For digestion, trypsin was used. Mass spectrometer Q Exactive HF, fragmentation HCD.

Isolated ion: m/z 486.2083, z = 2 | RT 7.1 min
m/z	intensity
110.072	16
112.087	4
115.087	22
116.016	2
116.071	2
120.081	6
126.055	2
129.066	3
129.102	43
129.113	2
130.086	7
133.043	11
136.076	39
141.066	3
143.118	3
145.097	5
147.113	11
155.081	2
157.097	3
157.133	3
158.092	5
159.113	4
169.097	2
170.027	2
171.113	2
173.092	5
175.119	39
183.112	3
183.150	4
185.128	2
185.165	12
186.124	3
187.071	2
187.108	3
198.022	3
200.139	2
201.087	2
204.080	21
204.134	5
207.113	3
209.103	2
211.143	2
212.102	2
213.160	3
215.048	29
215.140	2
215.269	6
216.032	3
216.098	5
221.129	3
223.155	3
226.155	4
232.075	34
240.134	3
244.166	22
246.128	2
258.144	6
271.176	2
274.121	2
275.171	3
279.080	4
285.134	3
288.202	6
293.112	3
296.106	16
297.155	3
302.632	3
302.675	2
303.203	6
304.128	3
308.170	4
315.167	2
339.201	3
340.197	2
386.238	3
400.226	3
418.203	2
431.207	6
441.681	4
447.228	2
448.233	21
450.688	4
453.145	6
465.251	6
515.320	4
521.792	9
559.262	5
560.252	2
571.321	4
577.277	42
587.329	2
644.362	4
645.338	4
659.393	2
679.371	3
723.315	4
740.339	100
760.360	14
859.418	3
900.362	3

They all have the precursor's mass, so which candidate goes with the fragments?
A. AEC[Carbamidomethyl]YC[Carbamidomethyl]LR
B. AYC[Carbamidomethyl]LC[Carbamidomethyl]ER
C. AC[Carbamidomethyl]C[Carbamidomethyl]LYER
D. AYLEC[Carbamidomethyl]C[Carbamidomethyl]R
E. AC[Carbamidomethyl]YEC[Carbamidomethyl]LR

(E)
How many b and y ions match? 6 for A, 4 for B, 5 for C, 3 for D and 8 for E.

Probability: 99%
Peaks accounted for:
112.09 → R-NH3 immonium
129.11 → R immonium
133.04 → C(cam) immonium
136.08 → Y immonium
158.09 → y(1)-NH3
175.12 → y(1)
204.08 → a(2)
232.08 → b(2)
246.13 → internal C[Carbamidomethyl]L-CO
271.18 → y(2)-NH3
274.12 → internal C[Carbamidomethyl]L
288.20 → y(2)
293.11 → internal YE
431.21 → y(3)-NH3
441.68 → y(6)-H2O^2+
448.23 → y(3)
450.69 → y(6)^2+
453.15 → internal C[Carbamidomethyl]YE
559.26 → y(4)-H2O
560.25 → y(4)-NH3
577.28 → y(4)
723.32 → y(5)-NH3
740.34 → y(5)
900.36 → y(6)